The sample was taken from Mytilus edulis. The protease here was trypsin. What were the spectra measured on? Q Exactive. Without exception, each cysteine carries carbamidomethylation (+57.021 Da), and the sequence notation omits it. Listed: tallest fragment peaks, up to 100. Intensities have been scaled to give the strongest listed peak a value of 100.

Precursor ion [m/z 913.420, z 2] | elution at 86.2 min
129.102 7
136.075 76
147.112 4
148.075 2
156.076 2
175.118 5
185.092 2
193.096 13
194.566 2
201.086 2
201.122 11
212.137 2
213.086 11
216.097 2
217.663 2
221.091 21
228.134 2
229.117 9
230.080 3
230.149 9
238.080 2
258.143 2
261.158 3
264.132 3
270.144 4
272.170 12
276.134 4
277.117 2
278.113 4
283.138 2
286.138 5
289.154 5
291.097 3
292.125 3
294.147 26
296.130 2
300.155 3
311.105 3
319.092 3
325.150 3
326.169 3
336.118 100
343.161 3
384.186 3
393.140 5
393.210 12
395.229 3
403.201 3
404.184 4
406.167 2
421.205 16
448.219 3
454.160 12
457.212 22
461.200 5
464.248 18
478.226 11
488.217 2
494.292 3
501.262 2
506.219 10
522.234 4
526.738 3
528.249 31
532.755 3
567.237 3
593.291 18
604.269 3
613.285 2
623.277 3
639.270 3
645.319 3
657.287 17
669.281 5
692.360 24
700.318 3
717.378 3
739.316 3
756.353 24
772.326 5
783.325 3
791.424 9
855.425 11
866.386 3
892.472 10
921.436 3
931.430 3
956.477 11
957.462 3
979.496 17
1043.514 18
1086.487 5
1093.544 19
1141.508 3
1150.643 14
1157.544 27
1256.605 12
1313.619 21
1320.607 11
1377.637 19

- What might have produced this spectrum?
  YGDLGYNSTVVEAYM[+15.9949]K
Posterior probability: 99%

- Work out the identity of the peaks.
  129.102: y(1)-H2O, 136.075: immonium Y, 147.112: y(1), 193.096: a(2), 201.086: internal EA, 201.122: internal TV, 221.091: b(2), 229.117: internal DL, 230.149: y(2)-CH4SO, 276.134: y(2)-H2O, 277.117: y(2)-NH3, 278.113: internal YN, 286.138: internal GDL, 294.147: y(2), 300.155: internal VEA, 311.105: internal YM[+15.9949], 336.118: b(3), 343.161: internal GDLG, 393.210: y(3)-CH4SO, 448.219: internal LGYN, 457.212: y(3), 464.248: y(4)-CH4SO, 478.226: a(5), 488.217: b(5)-H2O, 506.219: b(5), 528.249: y(4), 593.291: y(5)-CH4SO, 639.270: y(5)-H2O, 657.287: y(5), 669.281: b(6), 692.360: y(6)-CH4SO, 756.353: y(6), 783.325: b(7), 791.424: y(7)-CH4SO, 855.425: y(7), 892.472: y(8)-CH4SO, 956.477: y(8), 1043.514: y(9), 1093.544: y(10)-CH4SO, 1157.544: y(10), 1256.605: y(11)-CH4SO, 1320.607: y(11), 1377.637: y(12)

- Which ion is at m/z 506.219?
  The peak at m/z 506.219 belongs to b(5), i.e. the first 5 residues (YGDLG), charge 1+.

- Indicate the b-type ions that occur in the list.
  b2, b3, b5, b6 and b7.

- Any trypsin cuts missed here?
  Count: 0.